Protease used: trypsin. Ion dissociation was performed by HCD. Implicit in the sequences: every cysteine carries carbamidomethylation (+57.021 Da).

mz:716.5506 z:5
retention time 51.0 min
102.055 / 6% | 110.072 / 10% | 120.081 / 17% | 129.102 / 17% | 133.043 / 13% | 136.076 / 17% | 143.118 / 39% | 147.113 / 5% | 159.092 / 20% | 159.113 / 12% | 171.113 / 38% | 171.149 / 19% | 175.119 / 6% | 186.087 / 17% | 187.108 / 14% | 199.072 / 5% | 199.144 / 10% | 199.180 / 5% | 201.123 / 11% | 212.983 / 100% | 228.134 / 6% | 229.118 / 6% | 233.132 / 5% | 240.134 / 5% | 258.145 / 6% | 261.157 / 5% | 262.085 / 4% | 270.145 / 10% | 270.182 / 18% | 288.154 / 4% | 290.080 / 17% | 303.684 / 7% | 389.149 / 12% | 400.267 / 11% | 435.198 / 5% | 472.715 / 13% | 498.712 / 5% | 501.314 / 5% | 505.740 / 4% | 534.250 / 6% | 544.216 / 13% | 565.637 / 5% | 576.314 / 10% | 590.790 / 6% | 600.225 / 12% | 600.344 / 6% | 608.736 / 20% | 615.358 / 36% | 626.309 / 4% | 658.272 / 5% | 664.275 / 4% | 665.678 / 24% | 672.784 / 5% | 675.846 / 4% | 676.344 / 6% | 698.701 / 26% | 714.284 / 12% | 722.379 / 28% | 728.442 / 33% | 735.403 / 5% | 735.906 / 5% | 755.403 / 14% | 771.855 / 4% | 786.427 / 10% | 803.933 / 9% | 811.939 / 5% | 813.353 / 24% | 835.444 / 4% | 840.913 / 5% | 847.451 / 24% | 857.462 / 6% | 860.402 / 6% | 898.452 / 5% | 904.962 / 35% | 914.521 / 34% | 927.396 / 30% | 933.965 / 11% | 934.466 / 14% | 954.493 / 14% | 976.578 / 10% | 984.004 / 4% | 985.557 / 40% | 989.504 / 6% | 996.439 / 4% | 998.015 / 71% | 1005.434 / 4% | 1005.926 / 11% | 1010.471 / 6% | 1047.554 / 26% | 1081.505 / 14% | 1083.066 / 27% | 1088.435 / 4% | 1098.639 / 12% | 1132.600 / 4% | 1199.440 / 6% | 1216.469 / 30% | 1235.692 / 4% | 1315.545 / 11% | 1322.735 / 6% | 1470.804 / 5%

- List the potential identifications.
  ANEFHDVNCEVVAVSVDSHFSHLAWINTPRK [99%]

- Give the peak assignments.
  998.015 y17^2 | 985.557 y8 | 143.118 int(VA-28) | 171.113 int(VA) | 615.358 y5 | 904.962 y15^2 | 914.521 y7 | 728.442 y6 | 927.396 b8 | 1216.469 b10 | 722.379 y19^3 | 1083.066 y19^2 | 698.701 y18^3 | 1047.554 y18^2 | 813.353 b7 | 665.678 y17^3 | 847.451 y14^2 | 608.736 b10^2 | 159.092 Imm-W | 171.149 int(VV-28) | 270.182 int(VVA) | 129.102 y1-18 | 290.080 int(CE) | 186.087 b2 | 120.081 Imm-F | 755.403 y20^3 | 954.493 y16^2 | 187.108 int(VS) | 544.216 b9^2 | 133.043 Imm-C(cam) | 159.113 int(VS-28) | 1098.639 y9 | 714.284 b6 | 389.149 int(CEV) | 600.225 b10-17^2 | 400.267 y3 | 1315.545 b11 | 201.123 int(EV-28) | 199.144 int(VV) | 110.072 Imm-H | 803.933 y13^2 | 989.504 y17-17^2 | 258.145 int(AVS) | 102.055 Imm-E | 229.118 int(EV) | 1322.735 y11 | 1199.440 b10-17 | 228.134 int(IN) | 658.272 b11^2 | 735.906 y12^2 13C | 501.314 y4 | 147.113 y1 | 735.403 y12^2 | 240.134 int(AVS-18) | 1132.600 y20^2 | 1235.692 y10 | 262.085 int(CE-28)

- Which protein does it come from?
  Thioredoxin-dependent peroxide reductase, mitochondrial (PRDX3, P30048, Homo sapiens), residues 119 to 149.

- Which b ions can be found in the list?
  b2, b6, b7, b8, b9, b10 and b11.

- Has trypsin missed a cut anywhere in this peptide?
  1 missed: after R30.

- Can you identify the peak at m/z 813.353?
  At m/z 813.353 the ion is b7, which denotes the first 7 residues (ANEFHDV), charge 1+.